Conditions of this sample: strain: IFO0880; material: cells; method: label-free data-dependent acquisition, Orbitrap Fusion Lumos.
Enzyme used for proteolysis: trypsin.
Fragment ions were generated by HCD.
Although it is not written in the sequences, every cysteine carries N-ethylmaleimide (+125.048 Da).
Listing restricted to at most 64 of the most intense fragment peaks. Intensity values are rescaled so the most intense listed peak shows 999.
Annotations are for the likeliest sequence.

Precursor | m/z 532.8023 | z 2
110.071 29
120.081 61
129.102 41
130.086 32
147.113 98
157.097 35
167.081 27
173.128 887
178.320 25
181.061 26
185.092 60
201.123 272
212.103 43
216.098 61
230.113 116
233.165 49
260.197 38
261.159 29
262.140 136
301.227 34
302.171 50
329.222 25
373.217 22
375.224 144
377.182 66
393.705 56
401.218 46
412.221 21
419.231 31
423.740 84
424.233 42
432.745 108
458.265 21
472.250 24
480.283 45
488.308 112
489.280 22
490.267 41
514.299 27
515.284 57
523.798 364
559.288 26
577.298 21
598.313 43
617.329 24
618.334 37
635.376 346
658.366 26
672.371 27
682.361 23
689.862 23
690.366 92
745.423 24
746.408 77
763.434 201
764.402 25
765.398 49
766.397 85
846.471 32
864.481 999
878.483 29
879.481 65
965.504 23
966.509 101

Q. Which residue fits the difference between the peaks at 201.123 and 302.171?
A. Observed 101.048, residue mass 101.048, matched to threonine (T).

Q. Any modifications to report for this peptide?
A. Nope.

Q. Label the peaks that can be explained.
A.
y(1)	147.113
y(2)	262.140
y(3)	375.224
y(4)	488.308
y(5)	635.376
y(6)	763.434
y(7)	864.481
y(7) 2+	432.745
b(2)	201.123
b(3)	302.171
b(5)	577.298
y(1)-H2O	129.102
y(1)-NH3	130.086
y(6)-H2O	745.423
y(6)-NH3	746.408
y(6)-H2O 2+	373.217
y(7)-H2O	846.471
y(7)-H2O 2+	423.740
y(7)-NH3 2+	424.233
y(8)-H2O 2+	480.283
b(4)-H2O	412.221
b(5)-H2O	559.288
b(6)-H2O	672.371
a(2)	173.128
precursor-H2O 2+	523.798
int(TQ-H2O)	212.103
int(TQ)	230.113
int(FI-CO)	233.165
int(FI)	261.159
int(TQF)	377.182
int(LTQF)	490.267
Imm-F	120.081

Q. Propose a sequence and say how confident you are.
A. SLTQFILDK
Confidence in the match: firm, 99%
Runners-up: none

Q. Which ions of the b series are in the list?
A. b2, b3 and b5.